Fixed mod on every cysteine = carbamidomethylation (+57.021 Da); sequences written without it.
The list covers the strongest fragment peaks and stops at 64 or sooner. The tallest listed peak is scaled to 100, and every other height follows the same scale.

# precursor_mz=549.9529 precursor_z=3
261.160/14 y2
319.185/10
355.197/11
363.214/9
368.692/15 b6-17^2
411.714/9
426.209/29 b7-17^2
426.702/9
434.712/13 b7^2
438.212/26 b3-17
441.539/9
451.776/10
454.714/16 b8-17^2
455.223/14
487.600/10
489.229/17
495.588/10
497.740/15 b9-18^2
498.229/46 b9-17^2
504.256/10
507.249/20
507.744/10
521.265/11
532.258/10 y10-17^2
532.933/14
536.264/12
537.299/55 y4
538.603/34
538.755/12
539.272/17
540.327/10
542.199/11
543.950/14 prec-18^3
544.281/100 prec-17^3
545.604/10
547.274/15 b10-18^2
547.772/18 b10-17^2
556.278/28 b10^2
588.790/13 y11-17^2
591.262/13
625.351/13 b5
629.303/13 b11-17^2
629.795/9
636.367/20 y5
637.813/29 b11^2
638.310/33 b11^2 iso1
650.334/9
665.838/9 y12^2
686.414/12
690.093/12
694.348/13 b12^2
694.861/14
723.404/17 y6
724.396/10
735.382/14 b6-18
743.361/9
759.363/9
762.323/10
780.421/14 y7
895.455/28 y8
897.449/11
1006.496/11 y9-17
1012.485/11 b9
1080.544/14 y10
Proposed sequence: (+26)-KYHLGQDGSVYLNK (confidence 80%); else another sequence or form (confidence 20%)

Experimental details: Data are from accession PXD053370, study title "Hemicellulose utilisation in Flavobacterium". Biological source: Flavobacterium sp. F52. Recorded for this sample: strain: DSM2064 (UW101); material: whole cells; medium: minimal A medium with xyloglucan. Proteins were digested with trypsin. Source instrument: Orbitrap Fusion.